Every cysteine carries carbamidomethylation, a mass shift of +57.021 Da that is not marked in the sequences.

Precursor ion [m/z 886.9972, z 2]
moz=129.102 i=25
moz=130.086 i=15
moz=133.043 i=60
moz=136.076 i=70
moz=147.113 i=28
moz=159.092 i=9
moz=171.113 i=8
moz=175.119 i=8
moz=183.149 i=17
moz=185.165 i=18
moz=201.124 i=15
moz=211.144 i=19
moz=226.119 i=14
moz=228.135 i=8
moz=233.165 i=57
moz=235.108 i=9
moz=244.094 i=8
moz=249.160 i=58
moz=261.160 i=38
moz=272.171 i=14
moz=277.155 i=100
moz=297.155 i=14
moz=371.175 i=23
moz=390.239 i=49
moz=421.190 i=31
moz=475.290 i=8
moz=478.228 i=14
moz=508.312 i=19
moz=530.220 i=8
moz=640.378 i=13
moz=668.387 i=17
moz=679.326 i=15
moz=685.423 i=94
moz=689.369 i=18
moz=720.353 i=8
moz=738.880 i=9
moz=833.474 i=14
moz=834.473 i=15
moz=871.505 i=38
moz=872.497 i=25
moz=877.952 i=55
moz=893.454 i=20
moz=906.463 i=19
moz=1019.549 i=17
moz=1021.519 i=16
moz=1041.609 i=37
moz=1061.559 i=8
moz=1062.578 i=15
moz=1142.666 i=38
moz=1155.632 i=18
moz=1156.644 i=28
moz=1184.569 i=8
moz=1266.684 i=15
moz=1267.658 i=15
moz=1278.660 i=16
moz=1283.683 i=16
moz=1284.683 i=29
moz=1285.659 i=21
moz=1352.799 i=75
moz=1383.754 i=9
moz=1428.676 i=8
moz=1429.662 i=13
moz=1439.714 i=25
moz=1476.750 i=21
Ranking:
1. FICPLTGLWPINTLK | highly likely, 90%
Elemental formula: C85H133N19O20S; Theoretical neutral mass: 1771.9695 Da; Intensity explained: 37%; Backbone bonds with an ion: 8 of 14; Protein match: Beta-2-glycoprotein 1 (APOH, P02749); Residues: 64-78; Taxon: Homo sapiens; Neutral mass: 1771.980 Da; Residues whose order the peaks leave open: F1-I2, P4-L5, G7-L8, P10-I11, N12-L14
Fragment ions:
* 147.113 = y1
* 475.290 = y4
* 685.423 = y6
* 871.505 = y7
* 1041.609 = y9
* 1142.666 = y10
* 1352.799 = y12
* 261.160 = b2
* 421.190 = b3
* 129.102 = y1-H2O
* 130.086 = y1-NH3
* 233.165 = a2
* 371.175 = ICP internal
* 133.043 = imm(C(cam))
* 159.092 = imm(W)

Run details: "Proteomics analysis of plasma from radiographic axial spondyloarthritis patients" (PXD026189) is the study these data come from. The sample was prepared from Homo sapiens. The sample: material: depleted plasma; treatment: adalimumab; clinical group: axial spondyloarthritis, non-responder. Peptides were produced with trypsin as the protease. Instrument used: Q Exactive HF.